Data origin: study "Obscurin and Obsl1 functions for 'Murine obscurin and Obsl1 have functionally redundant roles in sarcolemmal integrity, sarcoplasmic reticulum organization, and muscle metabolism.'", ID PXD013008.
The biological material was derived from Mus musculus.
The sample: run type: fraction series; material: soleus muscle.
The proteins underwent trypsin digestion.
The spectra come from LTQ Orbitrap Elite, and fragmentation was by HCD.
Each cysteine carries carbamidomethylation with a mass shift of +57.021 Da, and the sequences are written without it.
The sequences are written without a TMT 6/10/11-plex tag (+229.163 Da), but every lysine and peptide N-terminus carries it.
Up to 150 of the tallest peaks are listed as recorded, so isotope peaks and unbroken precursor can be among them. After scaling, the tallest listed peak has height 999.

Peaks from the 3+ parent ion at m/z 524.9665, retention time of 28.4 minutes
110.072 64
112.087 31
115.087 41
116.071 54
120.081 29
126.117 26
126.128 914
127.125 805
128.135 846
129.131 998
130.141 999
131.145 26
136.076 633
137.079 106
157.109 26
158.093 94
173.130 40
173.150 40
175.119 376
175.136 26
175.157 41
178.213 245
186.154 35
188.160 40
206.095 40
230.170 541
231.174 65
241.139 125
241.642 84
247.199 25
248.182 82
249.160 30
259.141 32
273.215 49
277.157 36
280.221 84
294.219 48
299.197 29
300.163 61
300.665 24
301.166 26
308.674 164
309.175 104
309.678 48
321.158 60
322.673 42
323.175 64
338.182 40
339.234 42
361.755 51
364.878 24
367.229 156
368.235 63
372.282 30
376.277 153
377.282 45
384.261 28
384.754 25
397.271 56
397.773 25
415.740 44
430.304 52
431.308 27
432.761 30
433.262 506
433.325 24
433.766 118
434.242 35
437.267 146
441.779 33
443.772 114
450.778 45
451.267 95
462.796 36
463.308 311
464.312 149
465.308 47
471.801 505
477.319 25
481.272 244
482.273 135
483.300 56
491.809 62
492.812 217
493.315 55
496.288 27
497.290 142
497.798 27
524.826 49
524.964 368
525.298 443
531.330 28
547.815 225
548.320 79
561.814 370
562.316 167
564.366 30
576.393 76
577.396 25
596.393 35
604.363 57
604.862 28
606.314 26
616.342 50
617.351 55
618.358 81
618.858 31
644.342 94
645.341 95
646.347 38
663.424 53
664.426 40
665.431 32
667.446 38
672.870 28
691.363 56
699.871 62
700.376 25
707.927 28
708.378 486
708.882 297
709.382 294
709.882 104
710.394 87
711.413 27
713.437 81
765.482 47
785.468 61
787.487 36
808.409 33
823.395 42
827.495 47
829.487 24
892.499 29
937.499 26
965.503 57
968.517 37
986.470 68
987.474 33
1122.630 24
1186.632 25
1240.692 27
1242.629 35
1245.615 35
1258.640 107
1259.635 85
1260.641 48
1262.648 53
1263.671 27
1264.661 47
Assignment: KYDQELYR [0.99]
Modified residues: only the fixed ones
Theoretical neutral mass: 1571.8713 Da
Precursor mass error: +4.0 ppm
Explained intensity: 57%
Protein's organism: Mus musculus
Residues the ladder does not order: none
Fragment assignments: 112.087 immonium R-17, 126.117 tag reporter, 126.128 tag reporter, 127.125 tag reporter, 128.135 tag reporter, 129.131 tag reporter, 130.141 tag reporter, 131.145 tag reporter, 136.076 immonium Y, 137.079 immonium Y 13C, 157.109 y1-18, 158.093 y1-17, 175.119 y1, 230.170 intact tag, 231.174 intact tag 13C, 294.219 b1^2+, 321.158 y2-17, 338.182 y2, 367.229 b2-17^2+, 433.262 b3^2+, 433.766 b3^2+ 13C, 434.242 y3-17, 451.267 y3, 497.290 b4^2+, 524.964 p^3+, 525.298 p^3+ 13C, 561.814 b5^2+, 562.316 b5^2+ 13C, 618.358 b6^2+, 618.858 b6^2+ 13C, 691.363 b7-17^2+, 708.378 y5, 709.382 y5 13C, 823.395 y6, 986.470 y7, 987.474 y7 13C, 1122.630 b5